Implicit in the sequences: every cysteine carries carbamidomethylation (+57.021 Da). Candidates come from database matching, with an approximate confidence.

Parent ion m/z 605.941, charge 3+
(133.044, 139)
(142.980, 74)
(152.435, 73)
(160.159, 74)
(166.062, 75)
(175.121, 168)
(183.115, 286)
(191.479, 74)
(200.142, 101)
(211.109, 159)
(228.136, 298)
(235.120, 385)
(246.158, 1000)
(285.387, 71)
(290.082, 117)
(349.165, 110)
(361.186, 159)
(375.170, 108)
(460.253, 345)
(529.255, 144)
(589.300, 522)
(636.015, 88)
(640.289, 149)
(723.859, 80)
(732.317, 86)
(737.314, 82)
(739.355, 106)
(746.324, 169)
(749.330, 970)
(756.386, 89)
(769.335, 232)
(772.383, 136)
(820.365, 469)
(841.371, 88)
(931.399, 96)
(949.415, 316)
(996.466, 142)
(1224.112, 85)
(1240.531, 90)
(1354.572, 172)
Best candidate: LNPHNYQEACEVDAR
Confidence in the match: very strong, 99%
Theoretical neutral mass: 1814.8006 Da
Bonds covered: 13 of 14
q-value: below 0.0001
Source protein: BMP-binding endothelial regulator protein (LOC113504659, A0A7E5WRU1)
Species: Trichoplusia ni
Observed mass: 1814.801 Da
Residues whose order the peaks leave open: L1-N2
Peak assignments: imm C(cam) (133.044); y1 (175.121); a2 (200.142); b2-NH3 (211.109); b2 (228.136); int(PH) (235.120); y2 (246.158); int(CE) (290.082); int(NPH) (349.165); y3 (361.186); y6++ (375.170); y4 (460.253); y5 (589.300); int(PHNYQ) (640.289); y6-NH3 (732.317); y12-H2O++ (737.314); b6 (739.355); y12++ (746.324); y6 (749.330); int(PHNYQE) (769.335); y7 (820.365); y8-H2O (931.399); y8 (949.415); b8 (996.466); y10 (1240.531); y11 (1354.572)

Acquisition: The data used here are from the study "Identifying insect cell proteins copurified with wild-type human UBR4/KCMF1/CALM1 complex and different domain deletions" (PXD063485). The biological source of the sample is Trichoplusia ni. Human UBR4/KCMF1/CALM1 E4 ubiquitin ligase complexes (wild type and deletions of the KCMF1 ZZ-DZB domain, the UBR4 BS2 domain or the UBR4 UBL domain) were purified from insect cells. LC-MS identified insect proteins that copurify with the complexes, looking for proteins lost on domain deletion. Digests with three proteases were used to map the native N-termini of the copurified proteins. Each run is a combined search result covering several complex variants. Experimental condition: strain: High Five cells; material: purified recombinant human UBR4/KCMF1/CALM1 complex with copurified insect proteins; extract: HisTrap affinity and size-exclusion purification. Cleavage enzyme: trypsin. Precursors were fragmented using HCD; instrument: Orbitrap Exploris 480.